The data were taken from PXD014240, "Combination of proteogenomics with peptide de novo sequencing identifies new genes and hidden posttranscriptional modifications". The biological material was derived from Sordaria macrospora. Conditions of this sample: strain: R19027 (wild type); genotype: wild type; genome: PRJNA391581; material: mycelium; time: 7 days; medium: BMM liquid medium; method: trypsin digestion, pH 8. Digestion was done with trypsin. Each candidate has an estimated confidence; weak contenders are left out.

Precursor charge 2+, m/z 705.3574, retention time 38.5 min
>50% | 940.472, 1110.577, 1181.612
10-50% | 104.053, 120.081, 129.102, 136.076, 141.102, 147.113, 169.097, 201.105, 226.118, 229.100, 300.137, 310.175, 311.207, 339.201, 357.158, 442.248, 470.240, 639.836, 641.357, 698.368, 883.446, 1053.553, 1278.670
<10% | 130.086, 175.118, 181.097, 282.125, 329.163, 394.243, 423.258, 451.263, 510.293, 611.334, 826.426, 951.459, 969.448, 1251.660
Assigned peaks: [(147.113, "y1 +K"), (310.175, "y2 +Y"), (423.258, "y3 +I"), (510.293, "y4 +S"), (611.334, "y5 +T"), (698.368, "y6 +S"), (826.426, "y7 +Q"), (883.446, "y8 +G"), (940.472, "y9 +G"), (1053.553, "y10 +L"), (1110.577, "y11 +G"), (1181.612, "y12 +A"), (1278.670, "y13 +P"), (639.836, "y13(2+)"), (229.100, "b2 +MP"), (300.137, "b3 +A"), (357.158, "b4 +G"), (470.240, "b5 +L"), (129.102, "y1-18"), (130.086, "y1-17"), (282.125, "b3-18"), (969.448, "b11-18"), (201.105, "a2"), (329.163, "a4"), (442.248, "a5"), (141.102, "PA-28 internal"), (169.097, "PA internal"), (226.118, "PAG internal"), (339.201, "PAGL internal"), (104.053, "imm. M"), (136.076, "imm. Y")]
Sequences that fit:
#1 MPAGLGGQSTSIYK (99%)
Modified residues: none
Formula: C61H100N16O20S
Theoretical neutral mass: 1408.7021 Da
Share of listed intensity explained: 89%
Cleavages seen: 13 of 13
Species: Sordaria macrospora
Stretches of unproven order: none